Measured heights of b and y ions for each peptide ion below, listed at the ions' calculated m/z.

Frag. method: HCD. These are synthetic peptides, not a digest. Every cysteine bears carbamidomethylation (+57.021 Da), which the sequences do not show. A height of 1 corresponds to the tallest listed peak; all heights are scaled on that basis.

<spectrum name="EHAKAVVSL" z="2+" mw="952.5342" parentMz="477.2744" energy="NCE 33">
<mz_values>110.071 132.102 219.134 267.109 318.202 318.677 338.146 368.211 411.727 412.753 466.241 537.278 616.403 636.346 687.440 735.415 822.447 824.499</mz_values>
<intensity_values>0.04 0.43 1.00 0.40 0.03 0.06 0.19 0.03 0.03 0.12 0.06 0.18 0.04 0.35 0.10 0.16 0.06 0.01</intensity_values>
<assignment>"imm H" "y1" "y2" "b2" "y3" "b6 2+" "b3" "b7 2+" "b8 2+" "y8 2+" "b4" "b5" "y6" "b6" "y7" "b7" "b8" "y8"</assignment>
</spectrum>

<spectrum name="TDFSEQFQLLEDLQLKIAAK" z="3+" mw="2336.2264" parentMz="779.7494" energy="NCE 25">
<mz_values>145.097 147.113 217.082 218.150 289.187 364.150 402.271 442.800 451.182 530.366 564.835 580.225 621.377 643.450 677.919 708.284 741.948 771.509 815.482 855.352 879.512 884.593 944.033 987.549 999.620 1061.083 1096.495 1118.597 1128.662 1241.746 1354.830 1482.889</mz_values>
<intensity_values>0.02 0.05 0.41 0.04 0.05 0.14 0.03 0.03 0.05 0.03 0.04 0.03 0.06 0.04 0.08 0.04 0.18 0.03 0.42 0.02 0.39 0.04 0.42 1.00 0.05 0.80 0.02 0.12 0.09 0.09 0.07 0.02</intensity_values>
<assignment>"y3 2+" "y1" "b2" "y2" "y3" "b3" "y4" "y8 2+" "b4" "y5" "y10 2+" "b5" "y11 2+" "y6" "y12 2+" "b6" "y13 2+" "y7" "y14 2+" "b7" "y15 2+" "y8" "y16 2+" "y17 2+" "y9" "y18 2+" "b9" "y19 2+" "y10" "y11" "y12" "y13"</assignment>
</spectrum>

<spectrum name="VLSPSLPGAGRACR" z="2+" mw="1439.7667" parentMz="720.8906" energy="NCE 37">
<mz_values>175.119 213.160 300.192 406.187 422.714 479.256 562.288 571.298 614.814 671.356 844.421</mz_values>
<intensity_values>0.80 0.63 0.24 0.14 0.52 0.22 0.13 1.00 0.74 0.21 0.81</intensity_values>
<assignment>"y1" "b2" "b3" "y3" "y8 2+" "y9 2+" "y4" "y11 2+" "y12 2+" "y13 2+" "y8"</assignment>
</spectrum>

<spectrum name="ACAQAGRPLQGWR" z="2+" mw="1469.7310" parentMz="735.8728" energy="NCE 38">
<mz_values>175.119 232.075 303.112 361.198 378.711 418.220 431.171 485.272 502.208 520.791 546.278 559.229 584.820 620.339 659.362 700.354 715.330 756.415 925.467 1053.526 1110.547 1296.627</mz_values>
<intensity_values>0.94 1.00 0.39 0.04 0.04 0.17 0.19 0.04 0.08 0.06 0.14 0.04 0.06 0.17 0.04 0.07 0.25 0.95 0.05 0.13 0.11 0.06</intensity_values>
<assignment>"y1" "b2" "b3" "y2" "y6 2+" "y3" "b4" "y8 2+" "b5" "y9 2+" "y4" "b6" "y10 2+" "y11 2+" "y5" "y12 2+" "b7" "y6" "b9" "b10" "b11" "b12"</assignment>
</spectrum>

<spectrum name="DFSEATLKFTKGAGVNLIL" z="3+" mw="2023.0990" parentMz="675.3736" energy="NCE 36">
<mz_values>132.102 245.186 263.103 350.135 479.177 550.214 566.840 634.830 651.262 698.859 727.370 764.346 776.904 833.925 890.467 892.441 1039.510 1140.557 1268.652</mz_values>
<intensity_values>0.95 0.74 0.91 0.40 0.21 0.23 0.02 0.02 0.21 0.04 0.03 0.12 0.09 1.00 0.33 0.03 0.10 0.12 0.02</intensity_values>
<assignment>"y1" "y2" "b2" "b3" "b4" "b5" "y11 2+" "b11 2+" "b6" "b13 2+" "b14 2+" "b7" "b15 2+" "b16 2+" "b17 2+" "b8" "b9" "b10" "b11"</assignment>
</spectrum>

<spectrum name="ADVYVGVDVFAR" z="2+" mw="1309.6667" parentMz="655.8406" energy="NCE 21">
<mz_values>175.119 187.071 246.156 286.140 393.224 449.203 492.293 513.274 548.271 562.809 605.293 607.320 704.361 706.388 763.410 819.388 862.478 1025.542</mz_values>
<intensity_values>0.05 0.04 0.05 0.32 0.10 0.29 0.16 0.14 0.29 0.11 0.08 0.17 0.09 0.13 1.00 0.04 0.52 0.37</intensity_values>
<assignment>"y1" "b2" "y2" "b3" "y3" "b4" "y4" "y9 2+" "b5" "y10 2+" "b6" "y5" "b7" "y6" "y7" "b8" "y8" "y9"</assignment>
</spectrum>

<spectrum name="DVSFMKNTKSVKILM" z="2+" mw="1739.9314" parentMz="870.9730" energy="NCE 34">
<mz_values>150.058 215.103 263.142 302.135 376.226 449.203 504.321 569.782 580.244 581.355 619.316 646.875 683.363 690.422 708.339 720.409 739.905 763.925 796.447 818.517 822.381 923.429 1033.607 1051.524 1138.556 1161.702 1237.625 1292.743</mz_values>
<intensity_values>0.12 1.00 0.36 0.95 0.04 0.32 0.33 0.13 0.15 0.05 0.06 0.05 0.73 0.05 0.06 0.05 0.97 0.12 0.64 0.06 0.18 0.20 0.09 0.14 0.11 0.16 0.26 0.07</intensity_values>
<assignment>"y1" "b2" "y2" "b3" "y3" "b4" "y4" "b10 2+" "b5" "y10 2+" "b11 2+" "y11 2+" "b12 2+" "y6" "b6" "y12 2+" "b13 2+" "y13 2+" "b14 2+" "y7" "b7" "b8" "y9" "b9" "b10" "y10" "b11" "y11"</assignment>
</spectrum>

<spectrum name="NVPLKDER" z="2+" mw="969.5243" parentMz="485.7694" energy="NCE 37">
<mz_values>175.119 214.119 274.145 304.162 311.171 330.687 379.214 419.188 428.748 547.283 660.367 757.420</mz_values>
<intensity_values>0.18 0.09 0.02 0.63 0.02 0.03 0.39 0.09 0.01 0.26 0.21 1.00</intensity_values>
<assignment>"y1" "b2" "y4 2+" "y2" "b3" "y5 2+" "y6 2+" "y3" "y7 2+" "y4" "y5" "y6"</assignment>
</spectrum>